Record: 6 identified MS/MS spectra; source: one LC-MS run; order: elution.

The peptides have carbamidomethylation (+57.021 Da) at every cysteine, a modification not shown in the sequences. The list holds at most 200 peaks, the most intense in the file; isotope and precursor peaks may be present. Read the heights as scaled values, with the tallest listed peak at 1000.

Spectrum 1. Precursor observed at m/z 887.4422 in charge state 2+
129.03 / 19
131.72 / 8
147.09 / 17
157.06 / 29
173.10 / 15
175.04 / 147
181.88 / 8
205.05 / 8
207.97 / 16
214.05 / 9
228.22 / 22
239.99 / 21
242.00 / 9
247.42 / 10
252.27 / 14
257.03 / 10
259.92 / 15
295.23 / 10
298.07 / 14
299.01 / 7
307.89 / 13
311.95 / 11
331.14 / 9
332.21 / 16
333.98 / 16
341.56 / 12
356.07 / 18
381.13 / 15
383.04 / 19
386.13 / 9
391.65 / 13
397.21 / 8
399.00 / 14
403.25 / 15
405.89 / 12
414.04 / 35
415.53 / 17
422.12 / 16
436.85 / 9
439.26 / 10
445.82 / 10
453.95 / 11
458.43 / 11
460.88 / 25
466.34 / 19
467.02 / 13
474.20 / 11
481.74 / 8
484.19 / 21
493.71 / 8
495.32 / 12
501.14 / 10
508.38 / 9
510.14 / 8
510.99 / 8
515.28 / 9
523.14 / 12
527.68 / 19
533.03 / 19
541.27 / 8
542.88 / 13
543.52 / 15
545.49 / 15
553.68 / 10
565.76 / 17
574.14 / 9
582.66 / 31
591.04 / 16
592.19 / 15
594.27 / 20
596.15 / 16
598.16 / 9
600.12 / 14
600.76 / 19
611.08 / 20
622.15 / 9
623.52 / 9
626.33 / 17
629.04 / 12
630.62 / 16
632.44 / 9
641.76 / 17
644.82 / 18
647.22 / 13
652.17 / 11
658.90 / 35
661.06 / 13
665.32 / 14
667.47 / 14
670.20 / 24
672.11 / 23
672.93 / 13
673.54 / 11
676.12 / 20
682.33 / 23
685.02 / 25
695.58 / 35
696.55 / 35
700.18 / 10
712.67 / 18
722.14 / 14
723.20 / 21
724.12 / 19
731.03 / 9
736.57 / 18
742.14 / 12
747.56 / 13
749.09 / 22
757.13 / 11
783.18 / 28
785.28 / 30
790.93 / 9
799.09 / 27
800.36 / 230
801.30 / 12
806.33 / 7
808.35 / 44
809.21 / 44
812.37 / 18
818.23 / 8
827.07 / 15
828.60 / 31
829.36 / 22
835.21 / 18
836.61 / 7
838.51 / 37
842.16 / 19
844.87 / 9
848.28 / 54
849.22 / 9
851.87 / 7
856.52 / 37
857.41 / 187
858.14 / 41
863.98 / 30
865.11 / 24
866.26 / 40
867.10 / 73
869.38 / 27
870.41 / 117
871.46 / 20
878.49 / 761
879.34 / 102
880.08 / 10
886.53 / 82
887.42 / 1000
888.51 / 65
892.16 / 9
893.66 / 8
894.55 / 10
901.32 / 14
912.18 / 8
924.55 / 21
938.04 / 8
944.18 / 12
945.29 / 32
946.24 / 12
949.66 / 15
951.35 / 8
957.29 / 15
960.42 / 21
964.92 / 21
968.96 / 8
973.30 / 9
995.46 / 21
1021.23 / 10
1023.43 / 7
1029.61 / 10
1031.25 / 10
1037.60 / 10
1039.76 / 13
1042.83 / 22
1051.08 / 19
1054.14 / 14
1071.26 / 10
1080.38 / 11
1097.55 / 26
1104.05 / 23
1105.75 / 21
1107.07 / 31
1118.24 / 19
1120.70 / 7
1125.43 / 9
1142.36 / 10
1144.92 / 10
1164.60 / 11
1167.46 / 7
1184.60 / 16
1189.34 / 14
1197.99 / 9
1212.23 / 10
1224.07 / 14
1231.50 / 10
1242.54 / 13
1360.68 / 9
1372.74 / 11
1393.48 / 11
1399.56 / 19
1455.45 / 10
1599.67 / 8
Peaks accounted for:
y1	175.04
b3	414.04
b8	957.29
y1-H2O	157.06
a1	129.03
precursor-H2O 2+	878.49
Candidates:
* RQEEITAEREEIDR	fairly confident, 85%
Mods: none | Elemental formula: C71H120N24O29 | Calculated mass: 1772.8653 Da | Order not shown by the fragments: R1-E3, E4-E8, R9-D13

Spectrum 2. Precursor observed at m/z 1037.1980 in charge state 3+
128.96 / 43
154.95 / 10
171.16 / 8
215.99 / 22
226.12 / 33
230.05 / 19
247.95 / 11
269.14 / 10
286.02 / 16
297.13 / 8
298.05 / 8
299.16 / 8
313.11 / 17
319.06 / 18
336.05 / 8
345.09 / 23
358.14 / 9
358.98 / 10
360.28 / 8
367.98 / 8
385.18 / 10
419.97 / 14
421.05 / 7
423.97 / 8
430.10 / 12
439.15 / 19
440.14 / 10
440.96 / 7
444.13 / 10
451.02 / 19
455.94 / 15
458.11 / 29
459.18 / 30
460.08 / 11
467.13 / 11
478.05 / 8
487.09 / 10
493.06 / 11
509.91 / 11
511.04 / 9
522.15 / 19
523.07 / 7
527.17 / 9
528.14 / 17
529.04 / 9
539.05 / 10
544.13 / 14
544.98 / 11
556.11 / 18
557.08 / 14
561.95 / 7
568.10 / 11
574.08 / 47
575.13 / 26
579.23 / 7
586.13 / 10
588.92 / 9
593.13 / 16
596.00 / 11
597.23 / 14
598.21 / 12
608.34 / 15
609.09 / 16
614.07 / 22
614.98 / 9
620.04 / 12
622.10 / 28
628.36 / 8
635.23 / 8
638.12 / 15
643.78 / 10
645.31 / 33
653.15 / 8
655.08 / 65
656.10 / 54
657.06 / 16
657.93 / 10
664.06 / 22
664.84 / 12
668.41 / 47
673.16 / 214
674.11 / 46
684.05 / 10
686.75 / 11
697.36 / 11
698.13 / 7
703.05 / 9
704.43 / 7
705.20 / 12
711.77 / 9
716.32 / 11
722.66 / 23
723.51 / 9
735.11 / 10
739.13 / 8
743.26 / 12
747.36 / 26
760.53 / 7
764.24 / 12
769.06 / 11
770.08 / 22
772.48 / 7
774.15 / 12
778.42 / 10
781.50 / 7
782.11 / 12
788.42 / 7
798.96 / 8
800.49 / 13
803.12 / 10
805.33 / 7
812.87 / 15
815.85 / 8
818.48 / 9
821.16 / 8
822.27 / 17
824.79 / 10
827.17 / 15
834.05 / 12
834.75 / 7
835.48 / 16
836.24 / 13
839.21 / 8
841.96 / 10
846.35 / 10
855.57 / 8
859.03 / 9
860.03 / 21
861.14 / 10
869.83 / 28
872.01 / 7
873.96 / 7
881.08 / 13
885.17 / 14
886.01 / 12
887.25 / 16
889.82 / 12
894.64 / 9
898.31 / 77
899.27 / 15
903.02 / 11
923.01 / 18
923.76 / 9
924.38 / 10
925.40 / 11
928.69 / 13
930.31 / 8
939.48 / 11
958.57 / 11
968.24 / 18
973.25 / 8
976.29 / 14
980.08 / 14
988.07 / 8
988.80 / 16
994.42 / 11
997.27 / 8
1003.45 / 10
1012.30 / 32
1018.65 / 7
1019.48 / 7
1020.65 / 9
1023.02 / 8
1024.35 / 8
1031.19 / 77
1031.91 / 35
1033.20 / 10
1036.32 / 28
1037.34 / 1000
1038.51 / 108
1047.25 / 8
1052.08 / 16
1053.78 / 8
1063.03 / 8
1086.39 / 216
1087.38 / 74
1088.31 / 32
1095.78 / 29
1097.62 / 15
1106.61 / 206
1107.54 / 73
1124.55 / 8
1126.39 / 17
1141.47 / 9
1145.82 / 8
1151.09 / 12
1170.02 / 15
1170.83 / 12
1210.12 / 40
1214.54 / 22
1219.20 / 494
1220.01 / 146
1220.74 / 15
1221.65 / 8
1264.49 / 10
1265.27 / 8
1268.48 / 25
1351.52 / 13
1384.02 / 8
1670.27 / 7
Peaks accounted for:
y2	247.95
y3	319.06
y8	764.24
y12	1086.39
y13	1214.54
y26 2+	1106.61
y29 2+	1219.20
b2	215.99
b3	345.09
b4	459.18
b5	574.08
b6	673.16
b8	827.17
b9	898.31
y1-H2O	128.96
y29-H2O 2+	1210.12
b5-H2O	556.11
b6-H2O	655.08
precursor-H2O 3+	1031.19
b4 iso1	460.08
b6 iso1	674.11
b9 iso1	899.27
y12 iso1	1087.38
Candidates:
* SKENDVPGAPGAAAAGTATASAKPGPAAATTTATK	confident, 99%
Mods: none | Elemental formula: C130H217N39O49 | Calculated mass: 3108.5687 Da | Protein: non-specific serine/threonine protein kinase (msn, Q9W002) | Order not shown by the fragments: S1-K2, P7-G8, P10-A22, P24-A27, A28-T32, T34-K35

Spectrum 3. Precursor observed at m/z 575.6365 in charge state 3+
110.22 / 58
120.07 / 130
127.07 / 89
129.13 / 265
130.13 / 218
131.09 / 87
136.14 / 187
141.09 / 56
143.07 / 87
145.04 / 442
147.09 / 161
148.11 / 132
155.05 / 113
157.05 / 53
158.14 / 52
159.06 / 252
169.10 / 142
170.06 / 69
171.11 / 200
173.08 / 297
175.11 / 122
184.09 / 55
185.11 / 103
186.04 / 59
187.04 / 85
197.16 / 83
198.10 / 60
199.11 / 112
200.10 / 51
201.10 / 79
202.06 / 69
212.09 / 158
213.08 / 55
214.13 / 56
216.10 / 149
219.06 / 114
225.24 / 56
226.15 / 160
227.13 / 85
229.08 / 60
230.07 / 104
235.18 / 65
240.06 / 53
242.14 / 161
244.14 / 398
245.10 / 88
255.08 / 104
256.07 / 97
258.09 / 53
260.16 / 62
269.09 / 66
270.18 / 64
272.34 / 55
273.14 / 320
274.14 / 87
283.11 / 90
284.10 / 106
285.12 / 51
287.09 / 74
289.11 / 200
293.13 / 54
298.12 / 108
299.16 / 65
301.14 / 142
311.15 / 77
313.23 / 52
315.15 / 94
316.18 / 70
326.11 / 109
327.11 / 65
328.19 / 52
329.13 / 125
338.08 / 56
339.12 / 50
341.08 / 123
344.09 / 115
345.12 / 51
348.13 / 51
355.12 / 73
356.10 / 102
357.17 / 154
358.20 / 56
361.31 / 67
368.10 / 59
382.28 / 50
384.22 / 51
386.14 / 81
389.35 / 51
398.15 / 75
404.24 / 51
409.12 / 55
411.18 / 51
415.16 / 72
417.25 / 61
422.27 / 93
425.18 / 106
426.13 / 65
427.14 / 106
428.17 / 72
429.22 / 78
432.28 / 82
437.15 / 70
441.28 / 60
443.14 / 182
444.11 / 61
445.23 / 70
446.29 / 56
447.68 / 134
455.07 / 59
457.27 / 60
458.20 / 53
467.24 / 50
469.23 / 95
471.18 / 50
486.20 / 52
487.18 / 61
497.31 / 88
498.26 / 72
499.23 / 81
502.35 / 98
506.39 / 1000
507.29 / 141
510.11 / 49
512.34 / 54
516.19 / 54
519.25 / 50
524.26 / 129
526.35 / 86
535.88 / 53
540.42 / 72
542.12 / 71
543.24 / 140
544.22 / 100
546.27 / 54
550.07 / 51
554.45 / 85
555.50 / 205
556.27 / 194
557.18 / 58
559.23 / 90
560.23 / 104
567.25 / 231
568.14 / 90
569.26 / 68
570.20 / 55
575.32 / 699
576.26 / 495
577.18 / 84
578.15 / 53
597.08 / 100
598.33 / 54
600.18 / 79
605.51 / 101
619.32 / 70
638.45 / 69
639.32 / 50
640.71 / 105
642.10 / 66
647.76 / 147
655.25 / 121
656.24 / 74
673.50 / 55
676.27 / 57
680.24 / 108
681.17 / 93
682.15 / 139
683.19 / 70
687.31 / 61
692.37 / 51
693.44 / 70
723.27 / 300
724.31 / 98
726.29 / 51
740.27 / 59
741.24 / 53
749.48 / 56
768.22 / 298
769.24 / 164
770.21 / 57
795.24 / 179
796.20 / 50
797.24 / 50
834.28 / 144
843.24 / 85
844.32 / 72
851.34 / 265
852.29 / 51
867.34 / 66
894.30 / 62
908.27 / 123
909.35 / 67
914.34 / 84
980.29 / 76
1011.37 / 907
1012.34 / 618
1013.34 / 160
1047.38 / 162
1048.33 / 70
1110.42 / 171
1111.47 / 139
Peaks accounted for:
y1	147.09
y2	244.14
y3	357.17
y4	486.20
y5	543.24
y6	680.24
y7	843.24
y8	914.34
y9	1011.37
y9 2+	506.39
y10	1110.42
y11 2+	605.51
y12 2+	640.71
b2	173.08
b3	230.07
b4	287.09
b7	516.19
b2-H2O	155.05
b5-H2O	356.10
b6-H2O	427.14
a2	145.04
imm(Y)	136.14
y9 iso1	1012.34
y10 iso1	1111.47
Candidates:
* ATGGSAAVVPAYHGELPK	confident, 99%
Mods: none | Elemental formula: C77H121N21O24 | Calculated mass: 1723.8893 Da | Order not shown by the fragments: A1-T2, S5-A6

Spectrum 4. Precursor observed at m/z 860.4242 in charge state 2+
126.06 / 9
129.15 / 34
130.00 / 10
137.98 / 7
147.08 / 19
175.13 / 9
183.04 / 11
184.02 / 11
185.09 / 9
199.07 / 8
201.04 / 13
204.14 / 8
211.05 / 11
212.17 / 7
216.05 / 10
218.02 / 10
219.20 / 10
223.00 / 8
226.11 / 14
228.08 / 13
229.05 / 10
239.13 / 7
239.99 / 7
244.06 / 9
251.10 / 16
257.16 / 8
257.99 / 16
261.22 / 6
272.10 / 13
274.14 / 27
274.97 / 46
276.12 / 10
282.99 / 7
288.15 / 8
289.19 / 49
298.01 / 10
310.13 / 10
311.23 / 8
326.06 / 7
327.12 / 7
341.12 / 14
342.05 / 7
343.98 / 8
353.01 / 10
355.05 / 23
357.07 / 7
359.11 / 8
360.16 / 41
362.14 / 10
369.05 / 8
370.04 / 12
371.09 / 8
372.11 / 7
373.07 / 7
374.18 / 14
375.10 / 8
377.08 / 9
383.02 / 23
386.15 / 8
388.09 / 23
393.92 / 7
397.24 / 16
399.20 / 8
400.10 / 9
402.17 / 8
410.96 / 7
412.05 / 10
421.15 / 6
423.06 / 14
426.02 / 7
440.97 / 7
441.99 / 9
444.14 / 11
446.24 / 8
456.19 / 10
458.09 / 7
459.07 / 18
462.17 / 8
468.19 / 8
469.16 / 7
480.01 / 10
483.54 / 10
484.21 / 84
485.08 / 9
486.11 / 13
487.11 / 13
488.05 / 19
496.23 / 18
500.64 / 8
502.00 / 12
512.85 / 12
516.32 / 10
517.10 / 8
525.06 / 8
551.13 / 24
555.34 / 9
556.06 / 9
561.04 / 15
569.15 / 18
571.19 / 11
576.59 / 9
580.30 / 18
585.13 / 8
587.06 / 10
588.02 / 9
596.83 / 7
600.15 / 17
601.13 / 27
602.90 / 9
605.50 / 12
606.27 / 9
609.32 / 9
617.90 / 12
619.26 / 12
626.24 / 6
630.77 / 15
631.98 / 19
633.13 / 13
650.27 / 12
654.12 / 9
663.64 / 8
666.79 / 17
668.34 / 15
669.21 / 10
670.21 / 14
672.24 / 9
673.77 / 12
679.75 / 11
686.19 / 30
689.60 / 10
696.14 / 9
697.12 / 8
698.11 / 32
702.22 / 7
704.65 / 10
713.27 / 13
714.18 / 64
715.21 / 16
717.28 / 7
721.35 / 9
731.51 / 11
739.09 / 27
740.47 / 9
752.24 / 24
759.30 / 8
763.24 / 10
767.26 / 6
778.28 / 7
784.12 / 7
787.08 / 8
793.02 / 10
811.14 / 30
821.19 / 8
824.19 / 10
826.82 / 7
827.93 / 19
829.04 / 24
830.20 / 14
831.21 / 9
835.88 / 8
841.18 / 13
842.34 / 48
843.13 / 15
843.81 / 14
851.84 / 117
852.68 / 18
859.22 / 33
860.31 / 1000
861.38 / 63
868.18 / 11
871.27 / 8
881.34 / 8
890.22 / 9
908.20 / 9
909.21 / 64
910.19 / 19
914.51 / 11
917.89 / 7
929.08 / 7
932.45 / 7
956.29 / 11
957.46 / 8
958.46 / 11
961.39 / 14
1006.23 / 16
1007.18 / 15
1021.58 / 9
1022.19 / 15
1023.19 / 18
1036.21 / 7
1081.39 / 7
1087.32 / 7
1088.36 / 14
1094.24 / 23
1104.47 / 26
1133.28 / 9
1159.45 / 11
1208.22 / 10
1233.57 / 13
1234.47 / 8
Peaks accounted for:
y1	147.08
y3	374.18
y4	488.05
y6	714.18
y9	1104.47
y10	1233.57
b2	218.02
b4	388.09
b7	763.24
b9	1006.23
y3-NH3	357.07
b4-H2O	370.04
a5	459.07
y6 iso1	715.21
y10 iso1	1234.47
Candidates:
* GCGIVEFKDPENVQK	confident, 99%
Mods: only the fixed ones | Elemental formula: C74H118N20O25S | Calculated mass: 1718.8298 Da | Protein: FI21236p1 (rump, Q9VHC7) | Order not shown by the fragments: G1-C2, G3-I4, K8-D9, P10-E11, V13-Q14

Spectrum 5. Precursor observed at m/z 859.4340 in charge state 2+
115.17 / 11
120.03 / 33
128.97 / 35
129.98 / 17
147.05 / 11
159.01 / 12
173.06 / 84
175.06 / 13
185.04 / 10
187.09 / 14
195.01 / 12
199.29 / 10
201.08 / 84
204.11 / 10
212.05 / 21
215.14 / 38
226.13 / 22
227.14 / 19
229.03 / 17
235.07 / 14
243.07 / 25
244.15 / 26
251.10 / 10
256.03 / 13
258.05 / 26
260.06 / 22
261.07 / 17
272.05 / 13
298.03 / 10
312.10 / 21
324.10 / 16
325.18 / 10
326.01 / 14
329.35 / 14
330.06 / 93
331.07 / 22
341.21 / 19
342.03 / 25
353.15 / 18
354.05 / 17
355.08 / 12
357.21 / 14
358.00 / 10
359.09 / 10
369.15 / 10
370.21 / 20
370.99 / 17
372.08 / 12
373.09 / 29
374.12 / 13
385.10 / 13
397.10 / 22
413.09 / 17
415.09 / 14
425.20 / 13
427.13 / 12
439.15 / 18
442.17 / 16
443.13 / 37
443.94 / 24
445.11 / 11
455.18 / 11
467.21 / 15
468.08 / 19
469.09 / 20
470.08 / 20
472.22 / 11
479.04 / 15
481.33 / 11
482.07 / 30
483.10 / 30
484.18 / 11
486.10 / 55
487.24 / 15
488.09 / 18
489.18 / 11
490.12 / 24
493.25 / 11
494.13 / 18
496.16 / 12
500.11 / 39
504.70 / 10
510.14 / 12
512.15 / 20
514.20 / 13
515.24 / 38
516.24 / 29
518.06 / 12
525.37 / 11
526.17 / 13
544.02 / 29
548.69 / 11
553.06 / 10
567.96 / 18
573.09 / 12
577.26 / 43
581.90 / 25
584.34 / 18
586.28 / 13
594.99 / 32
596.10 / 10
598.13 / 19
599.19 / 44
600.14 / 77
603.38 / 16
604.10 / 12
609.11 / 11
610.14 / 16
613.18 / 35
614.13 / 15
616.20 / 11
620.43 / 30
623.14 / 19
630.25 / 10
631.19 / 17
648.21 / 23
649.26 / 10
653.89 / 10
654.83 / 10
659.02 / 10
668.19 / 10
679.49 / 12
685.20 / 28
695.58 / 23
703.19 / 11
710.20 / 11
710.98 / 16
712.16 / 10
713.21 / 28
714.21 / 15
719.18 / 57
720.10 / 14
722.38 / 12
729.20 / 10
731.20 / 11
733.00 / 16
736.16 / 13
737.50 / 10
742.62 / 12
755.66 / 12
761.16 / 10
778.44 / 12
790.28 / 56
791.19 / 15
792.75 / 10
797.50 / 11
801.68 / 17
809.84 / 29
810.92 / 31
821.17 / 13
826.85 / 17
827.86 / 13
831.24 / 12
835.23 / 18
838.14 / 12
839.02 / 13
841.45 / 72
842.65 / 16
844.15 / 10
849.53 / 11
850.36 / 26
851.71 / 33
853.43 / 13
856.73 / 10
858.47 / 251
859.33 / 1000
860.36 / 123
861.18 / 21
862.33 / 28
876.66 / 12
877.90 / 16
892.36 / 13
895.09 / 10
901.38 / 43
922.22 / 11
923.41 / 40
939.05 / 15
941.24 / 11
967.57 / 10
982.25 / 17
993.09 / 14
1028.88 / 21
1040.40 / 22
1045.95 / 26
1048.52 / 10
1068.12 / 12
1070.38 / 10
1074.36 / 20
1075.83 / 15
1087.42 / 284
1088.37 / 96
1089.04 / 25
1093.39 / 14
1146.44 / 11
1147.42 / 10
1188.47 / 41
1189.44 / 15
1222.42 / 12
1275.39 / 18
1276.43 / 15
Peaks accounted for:
y1	147.05
y5	490.12
y6	577.26
y7	648.21
y8	719.18
y9	790.28
y12	1087.42
y13	1188.47
y13 2+	594.99
b2	201.08
b3	330.06
b4	443.13
y1-H2O	128.97
y7-H2O	630.25
b3-H2O	312.10
b4-H2O	425.20
b5-H2O	512.15
b6-H2O	613.18
a2	173.06
precursor-H2O 2+	850.36
b6-H2O iso1	614.13
y7 iso1	649.26
y8 iso1	720.10
y9 iso1	791.19
y12 iso1	1088.37
y13 iso1	1189.44
Candidates:
* TVELSTPEAAAASANSAK	confident, 99%
Mods: none | Elemental formula: C71H120N20O29 | Calculated mass: 1716.8530 Da | Order not shown by the fragments: T1-V2, P7-A9, A14-A17

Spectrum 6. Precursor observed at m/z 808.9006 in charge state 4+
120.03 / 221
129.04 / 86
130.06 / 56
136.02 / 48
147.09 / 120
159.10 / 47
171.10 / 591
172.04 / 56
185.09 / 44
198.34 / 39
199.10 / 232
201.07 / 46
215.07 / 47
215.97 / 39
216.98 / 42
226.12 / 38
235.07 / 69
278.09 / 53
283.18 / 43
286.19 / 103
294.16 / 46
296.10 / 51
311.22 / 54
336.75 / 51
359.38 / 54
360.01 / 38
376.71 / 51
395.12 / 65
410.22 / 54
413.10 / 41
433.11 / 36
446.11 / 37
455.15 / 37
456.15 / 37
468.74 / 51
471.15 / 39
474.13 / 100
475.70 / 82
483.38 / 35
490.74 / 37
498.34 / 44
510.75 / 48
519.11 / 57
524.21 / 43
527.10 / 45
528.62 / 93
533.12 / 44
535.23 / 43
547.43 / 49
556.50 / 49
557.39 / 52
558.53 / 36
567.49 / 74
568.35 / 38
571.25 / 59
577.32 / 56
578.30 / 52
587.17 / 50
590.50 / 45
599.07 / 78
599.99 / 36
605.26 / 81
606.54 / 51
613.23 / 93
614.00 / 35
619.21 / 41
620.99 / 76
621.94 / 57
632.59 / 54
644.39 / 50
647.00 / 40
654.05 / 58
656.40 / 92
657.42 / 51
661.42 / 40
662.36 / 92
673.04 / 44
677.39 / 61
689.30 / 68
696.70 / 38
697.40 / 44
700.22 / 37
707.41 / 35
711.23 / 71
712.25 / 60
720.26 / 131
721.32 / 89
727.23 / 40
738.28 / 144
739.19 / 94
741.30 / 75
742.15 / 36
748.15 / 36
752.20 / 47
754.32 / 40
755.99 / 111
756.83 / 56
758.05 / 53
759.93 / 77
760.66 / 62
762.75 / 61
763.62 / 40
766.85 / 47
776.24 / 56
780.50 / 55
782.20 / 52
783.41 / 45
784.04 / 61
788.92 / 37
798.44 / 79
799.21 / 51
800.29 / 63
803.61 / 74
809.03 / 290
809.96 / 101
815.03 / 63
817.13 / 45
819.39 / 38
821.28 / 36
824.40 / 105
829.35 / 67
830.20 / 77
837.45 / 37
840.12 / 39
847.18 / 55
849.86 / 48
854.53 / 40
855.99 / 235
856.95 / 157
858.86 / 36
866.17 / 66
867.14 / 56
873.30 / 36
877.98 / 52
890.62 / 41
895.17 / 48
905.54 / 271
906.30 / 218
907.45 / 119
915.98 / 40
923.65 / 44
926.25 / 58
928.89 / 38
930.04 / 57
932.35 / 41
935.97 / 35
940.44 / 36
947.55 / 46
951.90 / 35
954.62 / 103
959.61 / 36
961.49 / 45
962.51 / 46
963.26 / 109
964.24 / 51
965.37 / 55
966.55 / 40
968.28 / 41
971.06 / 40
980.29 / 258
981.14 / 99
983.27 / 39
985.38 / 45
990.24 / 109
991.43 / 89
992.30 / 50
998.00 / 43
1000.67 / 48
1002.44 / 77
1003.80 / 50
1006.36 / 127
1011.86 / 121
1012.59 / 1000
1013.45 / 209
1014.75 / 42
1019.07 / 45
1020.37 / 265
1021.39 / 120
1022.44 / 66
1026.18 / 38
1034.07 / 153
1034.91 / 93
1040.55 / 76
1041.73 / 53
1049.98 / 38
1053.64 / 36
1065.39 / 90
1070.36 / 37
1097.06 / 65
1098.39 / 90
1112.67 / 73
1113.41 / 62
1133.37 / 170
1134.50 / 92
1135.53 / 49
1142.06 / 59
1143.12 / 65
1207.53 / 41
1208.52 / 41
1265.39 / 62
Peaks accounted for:
y1	147.09
y2	294.16
y3	395.12
y6	738.28
y8	963.26
y9	1020.37
y10	1133.37
y15 2+	855.99
y16 2+	905.54
y18 2+	990.24
y19 2+	1034.07
y28 3+	1012.59
b2	199.10
b3	296.10
b6	535.23
b9 2+	475.70
y1-H2O	129.04
y6-H2O	720.26
a2	171.10
imm(F)	120.03
y8 iso1	964.24
y9 iso1	1021.39
y10 iso1	1134.50
Candidates:
* TPPPAAHFMSESGIVDAFIMLGPKPMDTFK	confident, 99%
Mods: none | Elemental formula: C148H226N34O41S3 | Calculated mass: 3231.5807 Da | Protein: Glucosidase II subunit alpha (GCS2alpha, Q7KMM4) | Order not shown by the fragments: T1-P2, P4-A6, H7-M9, S10-E11, G13-I14, D16-M20, P23-K24, P25-D27

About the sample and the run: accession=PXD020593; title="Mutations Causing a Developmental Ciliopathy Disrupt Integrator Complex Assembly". Species in the dataset: Drosophila melanogaster and Homo sapiens. Sample details: strain: S2. Proteolysis: trypsin. The instrument used was Orbitrap Fusion. Expect fragment mass errors of up to 0.5 m/z.